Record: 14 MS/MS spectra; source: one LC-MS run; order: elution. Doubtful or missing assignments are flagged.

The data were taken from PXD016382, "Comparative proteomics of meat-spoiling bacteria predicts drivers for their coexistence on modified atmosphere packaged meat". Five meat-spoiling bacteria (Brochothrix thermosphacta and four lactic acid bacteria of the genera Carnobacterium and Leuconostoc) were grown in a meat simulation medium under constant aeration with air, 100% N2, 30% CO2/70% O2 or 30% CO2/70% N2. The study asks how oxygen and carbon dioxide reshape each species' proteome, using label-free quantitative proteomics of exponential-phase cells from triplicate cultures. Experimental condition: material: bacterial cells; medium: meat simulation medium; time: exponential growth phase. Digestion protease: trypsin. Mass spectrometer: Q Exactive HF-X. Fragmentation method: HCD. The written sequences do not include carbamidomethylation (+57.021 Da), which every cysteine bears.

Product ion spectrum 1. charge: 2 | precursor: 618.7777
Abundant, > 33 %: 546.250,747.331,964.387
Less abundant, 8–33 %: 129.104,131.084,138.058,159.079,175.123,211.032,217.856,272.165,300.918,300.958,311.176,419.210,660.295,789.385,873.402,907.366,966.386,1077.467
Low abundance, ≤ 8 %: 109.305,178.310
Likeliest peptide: SAIGCSNPNCR via the M+1 peak - 0.99
Share of listed intensity explained: 66%
Neutral mass: 1235.541 Da (M+1 peak)
Marked peaks: 964.39 is y8; 546.25 is y4; 747.33 is y6; 159.08 is b2; 131.08 is a2; 1077.47 is y9; 660.30 is y5; 907.37 is y7; 272.17 is b3; 175.12 is y1; 311.18 is b4-H2O

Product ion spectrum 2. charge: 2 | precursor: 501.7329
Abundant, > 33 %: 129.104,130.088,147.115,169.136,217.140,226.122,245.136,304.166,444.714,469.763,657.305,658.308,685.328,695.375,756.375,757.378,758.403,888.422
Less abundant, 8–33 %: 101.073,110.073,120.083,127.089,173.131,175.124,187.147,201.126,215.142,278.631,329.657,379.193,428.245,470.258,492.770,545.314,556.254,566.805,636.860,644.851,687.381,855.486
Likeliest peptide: TTDPDYYK - 0.45
Neutral mass: 1001.451 Da
Marked peaks: 130.09 is y1-NH3; 685.33 is y5; 147.12 is y1

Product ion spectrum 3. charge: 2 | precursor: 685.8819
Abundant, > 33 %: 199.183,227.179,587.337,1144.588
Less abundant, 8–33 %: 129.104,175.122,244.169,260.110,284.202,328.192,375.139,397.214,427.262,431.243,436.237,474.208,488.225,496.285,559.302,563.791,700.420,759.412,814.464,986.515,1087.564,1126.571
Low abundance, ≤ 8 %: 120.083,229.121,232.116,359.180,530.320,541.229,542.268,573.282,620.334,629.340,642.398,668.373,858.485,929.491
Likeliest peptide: IIGTGDNIGVNAAR - 0.99
Share of listed intensity explained: 65%
Neutral mass: 1369.749 Da
Peptide ends: one end was not made by the enzyme
Marked peaks: 199.18 is a2; 1144.59 is y12; 587.34 is y6; 227.18 is b2; 986.52 is y10; 175.12 is y1; 814.46 is y8; 431.24 is y4; 700.42 is y7; 563.79 is y12-H2O^2+; 1087.56 is y11; 284.20 is b3; 1126.57 is y12-H2O; 929.49 is y9; 629.34 is y13^2+; 620.33 is y13-H2O^2+

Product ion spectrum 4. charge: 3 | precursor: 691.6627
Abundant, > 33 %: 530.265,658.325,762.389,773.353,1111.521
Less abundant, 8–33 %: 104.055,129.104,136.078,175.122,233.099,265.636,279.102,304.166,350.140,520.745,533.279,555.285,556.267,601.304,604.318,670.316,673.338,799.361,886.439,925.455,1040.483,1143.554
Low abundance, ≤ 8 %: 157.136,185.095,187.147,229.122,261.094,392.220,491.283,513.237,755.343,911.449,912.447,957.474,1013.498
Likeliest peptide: EMLEKPNSMTLEN(+0.98)YSSAK - 0.85
Share of listed intensity explained: 19%
Neutral mass: 2071.966 Da
Marked peaks: 136.08 is immonium Y; 129.10 is y1-H2O; 670.32 is y6; 799.36 is y7; 233.10 is a2; 555.29 is y5; 104.06 is immonium M; 912.45 is y8; 1013.50 is y9; 911.45 is b8-H2O; 392.22 is y4; 261.09 is b2

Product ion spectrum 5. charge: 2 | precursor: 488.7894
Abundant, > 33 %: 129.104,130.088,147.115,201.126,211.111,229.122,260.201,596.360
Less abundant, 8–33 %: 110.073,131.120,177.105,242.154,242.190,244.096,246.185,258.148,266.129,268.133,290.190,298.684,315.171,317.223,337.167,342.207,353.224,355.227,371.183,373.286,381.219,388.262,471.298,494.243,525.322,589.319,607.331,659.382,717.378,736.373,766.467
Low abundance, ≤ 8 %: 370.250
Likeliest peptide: LN(-17.03)GLAHQIK - 0.75
Neutral mass: 975.564 Da
Marked peaks: 147.12 is y1; 260.20 is y2; 129.10 is y1-H2O; 211.11 is b2; 596.36 is y5; 130.09 is y1-NH3; 525.32 is y4; 717.38 is b7; 381.22 is b4; 268.13 is b3; 337.17 is int(AHQ); 353.22 is a4; 110.07 is immonium H; 242.15 is int(QI); 266.13 is int(HQ); 242.19 is y2-H2O; 388.26 is y3; 298.68 is y5^2+; 766.47 is y7; 589.32 is b6; 355.23 is y6^2+; 370.25 is y3-H2O

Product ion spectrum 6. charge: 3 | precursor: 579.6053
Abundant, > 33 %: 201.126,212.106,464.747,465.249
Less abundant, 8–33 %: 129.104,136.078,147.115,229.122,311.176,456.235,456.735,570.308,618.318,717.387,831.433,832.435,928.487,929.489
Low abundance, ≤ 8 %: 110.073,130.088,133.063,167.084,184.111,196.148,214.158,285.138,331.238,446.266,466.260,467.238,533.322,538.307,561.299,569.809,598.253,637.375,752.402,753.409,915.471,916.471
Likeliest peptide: DQFHPNDEGYALMAK via the M+1 peak - 0.40
Neutral mass: 1735.794 Da (M+1 peak)
Marked peaks: 201.13 is y2-NH3; 136.08 is immonium Y; 147.12 is y1; 753.41 is y7; 130.09 is y1-NH3; 110.07 is immonium H; 533.32 is y5

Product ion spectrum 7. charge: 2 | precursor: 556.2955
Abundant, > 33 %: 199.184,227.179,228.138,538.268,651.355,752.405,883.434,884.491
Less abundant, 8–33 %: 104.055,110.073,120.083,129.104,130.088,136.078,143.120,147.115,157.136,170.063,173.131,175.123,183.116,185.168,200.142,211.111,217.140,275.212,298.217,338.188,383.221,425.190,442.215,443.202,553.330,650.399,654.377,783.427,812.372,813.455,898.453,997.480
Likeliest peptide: LNMTLAEYR via the M+1 peak - 0.99
Share of listed intensity explained: 47%
Neutral mass: 1110.576 Da (M+1 peak)
Marked peaks: 228.14 is b2; 883.43 is y7; 752.41 is y6; 651.36 is y5; 538.27 is y4; 338.19 is y2; 136.08 is immonium Y; 211.11 is b2-NH3; 175.12 is y1; 997.48 is y8; 200.14 is a2; 443.20 is b4-NH3; 104.06 is immonium M; 442.22 is b4-H2O

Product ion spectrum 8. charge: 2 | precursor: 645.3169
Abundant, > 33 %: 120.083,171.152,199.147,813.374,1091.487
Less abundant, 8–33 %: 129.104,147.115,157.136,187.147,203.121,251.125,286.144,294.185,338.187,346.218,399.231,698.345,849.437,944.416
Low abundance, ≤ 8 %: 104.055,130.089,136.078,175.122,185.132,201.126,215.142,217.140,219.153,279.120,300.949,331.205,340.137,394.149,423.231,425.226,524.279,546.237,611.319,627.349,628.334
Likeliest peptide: not identified
Neutral mass: 1288.619 Da

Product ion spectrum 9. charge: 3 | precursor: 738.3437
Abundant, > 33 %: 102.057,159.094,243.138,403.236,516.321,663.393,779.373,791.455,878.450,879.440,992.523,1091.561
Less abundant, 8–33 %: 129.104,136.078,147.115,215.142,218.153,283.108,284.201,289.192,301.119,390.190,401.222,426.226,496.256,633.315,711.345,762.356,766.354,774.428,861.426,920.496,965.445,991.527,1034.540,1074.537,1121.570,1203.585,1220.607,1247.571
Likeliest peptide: KDNPSIGDDYAAWPFGDSEK via the M+1 peak - 0.30
Neutral mass: 2212.009 Da (M+1 peak)
Marked peaks: 159.09 is immonium W; 147.12 is y1; 390.19 is y7^2+; 965.45 is y8; 136.08 is immonium Y; 1247.57 is b12

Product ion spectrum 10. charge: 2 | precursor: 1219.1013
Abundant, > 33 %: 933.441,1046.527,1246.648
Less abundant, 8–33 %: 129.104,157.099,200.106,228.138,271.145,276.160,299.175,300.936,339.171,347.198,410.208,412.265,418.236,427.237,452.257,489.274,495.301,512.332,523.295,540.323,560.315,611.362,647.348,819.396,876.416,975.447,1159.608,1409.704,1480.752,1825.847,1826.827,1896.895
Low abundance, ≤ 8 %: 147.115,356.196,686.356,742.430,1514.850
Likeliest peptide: FAGSGTDTLN(+0.98)GAAGYYFPVVSQGR via the M+1 peak - 0.45; else FAGSGTDTLNGAAGYYFPVVSQGR via the M+2 peak - 0.15
Deamidation and a 13C precursor both add about 1 Da.
Neutral mass: 2436.188 Da (M+1 peak)
Marked peaks under the best match: 742.43 is y7

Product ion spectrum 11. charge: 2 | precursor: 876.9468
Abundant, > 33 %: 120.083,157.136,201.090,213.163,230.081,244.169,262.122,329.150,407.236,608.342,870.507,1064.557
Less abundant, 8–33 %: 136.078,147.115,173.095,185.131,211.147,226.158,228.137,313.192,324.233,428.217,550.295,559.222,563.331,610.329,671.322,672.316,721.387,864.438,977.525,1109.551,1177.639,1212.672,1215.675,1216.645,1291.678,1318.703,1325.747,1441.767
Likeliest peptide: EAFNNLSLS(+27.99)WGVYPK - 0.90
Share of listed intensity explained: 54%
Neutral mass: 1751.879 Da
Marked peaks: 244.17 is y2; 1064.56 is y9; 120.08 is immonium F; 407.24 is y3; 201.09 is b2; 262.12 is int(FN); 1177.64 is y10; 977.53 is y8; 864.44 is y7; 147.12 is y1; 228.14 is int(NL); 559.22 is b5-NH3; 173.10 is a2; 136.08 is immonium Y; 671.32 is b6-H2O; 672.32 is b6-NH3; 563.33 is y5; 226.16 is y2-H2O; 1291.68 is y11

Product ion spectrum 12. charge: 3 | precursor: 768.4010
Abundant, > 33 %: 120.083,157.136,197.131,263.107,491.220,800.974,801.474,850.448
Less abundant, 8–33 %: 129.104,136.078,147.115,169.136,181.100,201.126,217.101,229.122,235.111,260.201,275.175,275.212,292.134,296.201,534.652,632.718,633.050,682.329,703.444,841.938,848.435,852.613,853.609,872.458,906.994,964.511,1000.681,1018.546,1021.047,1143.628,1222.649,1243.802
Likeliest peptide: not identified
Neutral mass: 2302.181 Da

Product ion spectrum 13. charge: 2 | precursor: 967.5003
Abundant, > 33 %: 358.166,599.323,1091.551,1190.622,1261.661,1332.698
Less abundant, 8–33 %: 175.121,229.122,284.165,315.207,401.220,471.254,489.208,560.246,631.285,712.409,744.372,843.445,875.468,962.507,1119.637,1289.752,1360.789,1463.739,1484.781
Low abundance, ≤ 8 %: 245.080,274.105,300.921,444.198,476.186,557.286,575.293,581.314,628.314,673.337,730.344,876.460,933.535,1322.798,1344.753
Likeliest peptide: no reliable match
Neutral mass: 1932.986 Da

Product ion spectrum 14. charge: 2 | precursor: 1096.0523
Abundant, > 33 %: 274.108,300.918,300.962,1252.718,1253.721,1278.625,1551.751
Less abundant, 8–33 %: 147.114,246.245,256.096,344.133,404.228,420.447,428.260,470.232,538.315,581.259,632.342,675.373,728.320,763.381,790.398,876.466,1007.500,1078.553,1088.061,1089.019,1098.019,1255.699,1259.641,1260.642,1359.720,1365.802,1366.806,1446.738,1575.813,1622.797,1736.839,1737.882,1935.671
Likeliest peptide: N(+0.98)GTLTEESVQEIVDHFIMK - 0.75; else NGTLTEESVQ(+0.98)EIVDHFIMK - 0.15
The doubt is over which residue is modified.
Neutral mass: 2190.090 Da
Marked peaks under the best match: 274.11 is b3; 470.23 is b5-H2O; 790.40 is y6; 256.10 is b3-H2O; 538.32 is y4; 728.32 is b7-H2O; 675.37 is y5; 1259.64 is y10; 147.11 is y1